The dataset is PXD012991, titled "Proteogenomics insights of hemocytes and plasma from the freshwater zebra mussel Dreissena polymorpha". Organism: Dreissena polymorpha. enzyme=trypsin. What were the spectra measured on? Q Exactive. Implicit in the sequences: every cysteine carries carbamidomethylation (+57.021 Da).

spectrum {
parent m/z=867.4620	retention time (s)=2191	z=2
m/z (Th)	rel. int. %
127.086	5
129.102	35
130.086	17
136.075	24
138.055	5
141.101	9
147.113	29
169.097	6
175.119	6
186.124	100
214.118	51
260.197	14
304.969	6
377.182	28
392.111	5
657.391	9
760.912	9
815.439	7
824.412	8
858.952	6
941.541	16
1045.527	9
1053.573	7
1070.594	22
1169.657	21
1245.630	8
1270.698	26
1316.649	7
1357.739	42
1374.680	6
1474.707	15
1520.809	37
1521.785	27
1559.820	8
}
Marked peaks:
m/z 147.113: y1 +K
m/z 260.197: y2 +I
m/z 657.391: y7
m/z 941.541: y9 +QR
m/z 1070.594: y10 +E
m/z 1169.657: y11 +V
m/z 1270.698: y12 +T
m/z 1357.739: y13 +S
m/z 1520.809: y14 +Y
m/z 760.912: y14^2
m/z 214.118: b2 +NV
m/z 377.182: b3 +Y
m/z 1245.630: b11
m/z 1316.649: b12 +A
m/z 1474.707: b14 +SA
m/z 129.102: y1-H2O
m/z 130.086: y1-NH3
m/z 1053.573: y10-NH3
m/z 186.124: a2
m/z 858.952: precursor-NH3^2
m/z 141.101: internal PA-CO
m/z 169.097: internal PA
m/z 136.075: Imm-Y
Proposed peptides:
  NVYSTVEQRPAASAIK, probability 99%
Mods: none; Theoretical neutral mass: 1732.9108 Da; Share of listed intensity explained: 85%; Bond coverage: 11 of 15; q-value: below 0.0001